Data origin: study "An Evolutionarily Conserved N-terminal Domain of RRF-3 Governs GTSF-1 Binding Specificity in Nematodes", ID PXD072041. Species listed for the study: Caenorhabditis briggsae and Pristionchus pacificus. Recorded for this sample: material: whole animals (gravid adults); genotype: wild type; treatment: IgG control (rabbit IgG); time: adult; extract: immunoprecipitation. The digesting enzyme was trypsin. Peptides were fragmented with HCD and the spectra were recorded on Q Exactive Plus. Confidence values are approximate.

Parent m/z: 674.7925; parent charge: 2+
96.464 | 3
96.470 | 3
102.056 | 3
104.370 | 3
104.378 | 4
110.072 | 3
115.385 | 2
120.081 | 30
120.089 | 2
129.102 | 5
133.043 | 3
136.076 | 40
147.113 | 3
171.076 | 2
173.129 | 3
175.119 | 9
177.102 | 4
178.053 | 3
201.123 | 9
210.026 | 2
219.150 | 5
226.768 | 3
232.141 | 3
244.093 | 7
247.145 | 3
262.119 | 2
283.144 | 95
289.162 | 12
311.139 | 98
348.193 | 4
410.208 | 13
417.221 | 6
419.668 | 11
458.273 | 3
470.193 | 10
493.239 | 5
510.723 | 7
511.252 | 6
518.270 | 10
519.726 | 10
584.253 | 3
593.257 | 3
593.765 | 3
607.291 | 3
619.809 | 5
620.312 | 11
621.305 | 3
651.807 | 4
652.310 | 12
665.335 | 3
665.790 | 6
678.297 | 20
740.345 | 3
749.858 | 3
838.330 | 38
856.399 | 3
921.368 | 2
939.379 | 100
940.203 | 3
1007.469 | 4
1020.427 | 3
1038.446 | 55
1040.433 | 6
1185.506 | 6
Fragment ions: 120.081: imm(F), 133.043: imm(C(cam)), 136.076: imm(Y), 173.129: internal-VT-CO, 175.119: y1+, 201.123: internal-VT, 219.150: internal-FV-CO, 232.141: y2+, 247.145: internal-FV, 283.144: a2+, 289.162: y3+, 311.139: b2+, 348.193: internal-FVT, 410.208: b3+, 417.221: y4+, 419.668: y7++, 470.193: y8++, 510.723: y9-H2O++, 511.252: b4+, 518.270: y5+, 519.726: y9++, 584.253: y10-H2O++, 593.257: y10++, 593.765: y10++ 13C, 665.790: precursor-H2O++, 678.297: y6+, 838.330: y7+, 921.368: y8-H2O+, 939.379: y8+, 1020.427: y9-H2O+, 1038.446: y9+, 1185.506: y10+
ID: YFVTC(cam)C(cam)TQGGR [99%]
Theoretical neutral mass: 1347.5700 Da; Source protein: Eukaryotic translation initiation factor 3 subunit B (WBGene00112199, A0A2A6B5R1); Protein positions: 568-578; Protein's organism: Pristionchus pacificus; Residues whose order the peaks leave open: none